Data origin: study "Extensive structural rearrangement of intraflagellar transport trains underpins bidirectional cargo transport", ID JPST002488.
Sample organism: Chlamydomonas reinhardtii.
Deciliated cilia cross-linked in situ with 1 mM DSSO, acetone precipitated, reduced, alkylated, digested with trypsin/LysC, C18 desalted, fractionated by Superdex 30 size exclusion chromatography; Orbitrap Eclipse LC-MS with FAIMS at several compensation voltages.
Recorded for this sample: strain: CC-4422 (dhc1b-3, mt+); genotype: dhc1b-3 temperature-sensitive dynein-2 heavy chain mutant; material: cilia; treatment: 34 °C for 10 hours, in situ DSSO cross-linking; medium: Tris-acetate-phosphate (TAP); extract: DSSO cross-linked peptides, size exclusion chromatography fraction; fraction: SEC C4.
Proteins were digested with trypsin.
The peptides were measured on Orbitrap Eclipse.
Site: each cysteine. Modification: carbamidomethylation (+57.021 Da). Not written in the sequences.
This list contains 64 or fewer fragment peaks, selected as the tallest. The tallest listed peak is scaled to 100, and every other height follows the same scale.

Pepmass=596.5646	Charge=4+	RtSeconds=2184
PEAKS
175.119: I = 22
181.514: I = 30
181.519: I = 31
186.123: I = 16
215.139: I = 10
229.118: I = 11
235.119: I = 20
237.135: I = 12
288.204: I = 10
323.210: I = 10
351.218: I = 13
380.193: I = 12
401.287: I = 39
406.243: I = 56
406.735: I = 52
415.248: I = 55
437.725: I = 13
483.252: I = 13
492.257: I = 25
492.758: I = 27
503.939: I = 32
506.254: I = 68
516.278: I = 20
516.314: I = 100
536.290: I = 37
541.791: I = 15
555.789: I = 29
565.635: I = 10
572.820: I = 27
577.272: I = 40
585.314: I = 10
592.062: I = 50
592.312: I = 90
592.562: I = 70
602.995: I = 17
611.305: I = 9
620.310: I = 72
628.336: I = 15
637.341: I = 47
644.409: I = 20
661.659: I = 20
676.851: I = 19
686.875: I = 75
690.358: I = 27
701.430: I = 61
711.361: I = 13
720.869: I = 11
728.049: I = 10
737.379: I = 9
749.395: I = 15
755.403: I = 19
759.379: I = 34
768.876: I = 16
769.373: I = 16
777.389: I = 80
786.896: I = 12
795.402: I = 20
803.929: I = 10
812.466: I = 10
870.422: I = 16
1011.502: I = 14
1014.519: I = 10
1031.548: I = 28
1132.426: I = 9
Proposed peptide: QRYELSPHVEISDQGKDLLR
Conf.: 0.99
Modified residues: none | Chemical formula: C103H167N31O34 | Calculated monoisotopic mass: 2382.2292 Da | Precursor mass error: +0.1 ppm | Matched intensity: 86% | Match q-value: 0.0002 | Neutral mass: 2382.229 Da | Order not fixed by the main ion series: Q1-E4, S12-D13
Explained peaks: {"y1": 175.119, "y2": 288.204, "y3": 401.287, "y4": 516.314, "y5": 644.409, "y6": 701.430, "y6(2+)": 351.218, "y7(2+)": 415.248, "y9": 1031.548, "y9(2+)": 516.278, "y10(2+)": 572.820, "y11(2+)": 637.341, "y12(2+)": 686.875, "y13(2+)": 755.403, "y13(3+)": 503.939, "y14(2+)": 803.929, "y14(3+)": 536.290, "y16(3+)": 602.995, "b4": 577.272, "b5": 690.358, "b6": 777.389, "b7(2+)": 437.725, "b8": 1011.502, "b8(2+)": 506.254, "b9(2+)": 555.789, "b10(2+)": 620.310, "b11(2+)": 676.851, "b15(2+)": 870.422, "b17(3+)": 661.659, "y7-NH3": 812.466, "y7-H2O(2+)": 406.243, "y7-NH3(2+)": 406.735, "y9-NH3": 1014.519, "y11-H2O(2+)": 628.336, "b6-H2O": 759.379, "b6-H2O(2+)": 380.193, "b10-H2O(2+)": 611.305, "b12-H2O(2+)": 711.361, "b13-H2O(2+)": 768.876, "b13-NH3(2+)": 769.373, "a6": 749.395, "p-H2O(4+)": 592.062, "p-NH3(4+)": 592.312, "int. GK": 186.123, "int. VE": 229.118, "int. PH": 235.119, "int. HV": 237.135, "p-NH3(4+) 13C": 592.562}